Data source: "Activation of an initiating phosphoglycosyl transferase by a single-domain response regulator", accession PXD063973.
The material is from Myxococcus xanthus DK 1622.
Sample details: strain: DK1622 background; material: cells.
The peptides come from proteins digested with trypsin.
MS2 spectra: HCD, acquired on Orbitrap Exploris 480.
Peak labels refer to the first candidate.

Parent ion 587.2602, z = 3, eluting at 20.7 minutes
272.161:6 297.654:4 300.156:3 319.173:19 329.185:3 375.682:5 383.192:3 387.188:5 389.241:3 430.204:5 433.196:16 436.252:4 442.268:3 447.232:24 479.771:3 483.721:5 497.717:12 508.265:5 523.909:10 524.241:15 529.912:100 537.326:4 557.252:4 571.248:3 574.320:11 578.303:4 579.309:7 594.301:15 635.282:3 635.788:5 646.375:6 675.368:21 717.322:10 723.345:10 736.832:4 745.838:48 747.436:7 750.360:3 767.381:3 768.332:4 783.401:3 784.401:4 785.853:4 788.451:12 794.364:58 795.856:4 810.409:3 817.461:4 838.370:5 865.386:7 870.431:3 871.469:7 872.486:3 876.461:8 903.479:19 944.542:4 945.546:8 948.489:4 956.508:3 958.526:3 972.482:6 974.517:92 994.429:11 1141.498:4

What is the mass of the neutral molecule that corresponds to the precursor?
1758.759 Da; that is (m/z − 1.00728) times 3.

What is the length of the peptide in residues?
A total of 15 residues.

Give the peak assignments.
319.173 is y3 +SGR, 447.232 is y4 +Q, 594.301 is y5 +F, 297.654 is y5²⁺, 723.345 is y6 +E, 838.370 is y7 +D, 717.322 is y11²⁺, 745.838 is y12²⁺ +G, 794.364 is y13²⁺ +P, 529.912 is y13³⁺, 430.204 is y4-NH3, 736.832 is y12-H2O²⁺, 785.853 is y13-NH3²⁺, 750.360 is int(PGYRFE)

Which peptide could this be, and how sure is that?
GDPGYRFEDEFQSGR, probability 0.99
Apparently also in the isolation window: TVADLTGQLEK (2+, m/z 587.82): 272.161 is b3, 387.188 is b4, 389.241 is y3, 574.320 is y5, 675.368 is y6, 788.451 is y7, 903.479 is y8, 974.517 is y9